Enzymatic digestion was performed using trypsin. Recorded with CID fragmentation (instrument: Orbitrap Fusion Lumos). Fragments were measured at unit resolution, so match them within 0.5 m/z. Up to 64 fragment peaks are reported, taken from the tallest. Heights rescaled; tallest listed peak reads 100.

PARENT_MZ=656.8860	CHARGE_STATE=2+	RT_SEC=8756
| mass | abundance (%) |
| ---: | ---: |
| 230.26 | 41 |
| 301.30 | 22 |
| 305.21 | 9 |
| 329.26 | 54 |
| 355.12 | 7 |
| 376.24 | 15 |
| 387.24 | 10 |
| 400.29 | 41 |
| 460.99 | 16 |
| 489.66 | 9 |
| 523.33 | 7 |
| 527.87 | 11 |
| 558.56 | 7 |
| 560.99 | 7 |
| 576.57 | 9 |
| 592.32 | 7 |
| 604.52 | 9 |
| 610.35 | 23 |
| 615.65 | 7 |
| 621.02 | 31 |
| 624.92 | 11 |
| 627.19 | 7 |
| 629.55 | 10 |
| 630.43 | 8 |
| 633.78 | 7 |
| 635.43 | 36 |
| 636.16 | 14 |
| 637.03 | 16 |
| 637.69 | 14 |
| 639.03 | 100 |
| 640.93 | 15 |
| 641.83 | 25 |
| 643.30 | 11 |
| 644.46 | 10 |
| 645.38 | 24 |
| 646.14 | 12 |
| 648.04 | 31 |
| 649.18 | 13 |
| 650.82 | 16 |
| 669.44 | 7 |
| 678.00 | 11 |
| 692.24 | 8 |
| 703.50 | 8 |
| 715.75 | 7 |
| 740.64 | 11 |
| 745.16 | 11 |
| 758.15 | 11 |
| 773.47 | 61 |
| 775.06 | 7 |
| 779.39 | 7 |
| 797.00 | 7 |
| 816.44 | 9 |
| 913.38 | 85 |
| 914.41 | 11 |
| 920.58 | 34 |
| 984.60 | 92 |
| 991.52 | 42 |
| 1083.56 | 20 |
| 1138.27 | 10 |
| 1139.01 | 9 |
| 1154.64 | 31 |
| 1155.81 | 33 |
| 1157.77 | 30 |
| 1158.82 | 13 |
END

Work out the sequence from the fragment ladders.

Neutral mass 1311.757 Da (precursor m/z 656.8860, 2+).

y series, C-terminal residue first, counted from water plus a proton (19.018):
y ion 703.50: +684.48 = an unread stretch
y ion 816.44: +112.94 = L/I
y ion 913.38: +96.94 = P
y ion 984.60: +71.22 = A
Mass difference, last y ion to MH+: 328.16 = V with the terminal +229.16

From a start of one proton (1.007), the b ions read from the N-terminal end:
b1 329.26: +328.25 = V with the terminal +229.16
b2 400.29: +71.03 = A
b4 610.35: +210.06 = a gap that fits L/I + P (order open)
b5 773.47: +163.12 = Y
b6 920.58: +147.11 = F
b7 991.52: +70.94 = A
The whole peptide (MH+ - H2O) lies 303.23 above the last b ion, matching a gap that fits F + R, or M(+15.99) + R (order open)

From these steps alone: (+229.16)-VAPLYFA<gap 303.23>. I and L are not distinguished.

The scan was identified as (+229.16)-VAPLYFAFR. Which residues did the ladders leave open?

FR accounts for the 303.23 gap (calc. 303.170).
The peptide's calculated mass is 1311.754 Da.

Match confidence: 0.99
Matched peaks: 301.30 is a1+, 305.21 is y2-NH3+, 329.26 is b1+, 376.24 is y3-NH3+, 400.29 is b2+, 523.33 is y4-NH3+, 592.32 is b4-H2O+, 610.35 is b4+, 648.04 is parent-H2O++, 703.50 is y5+, 773.47 is b5+, 816.44 is y6+, 913.38 is y7+, 914.41 is y7+ isotope, 920.58 is b6+, 984.60 is y8+, 991.52 is b7+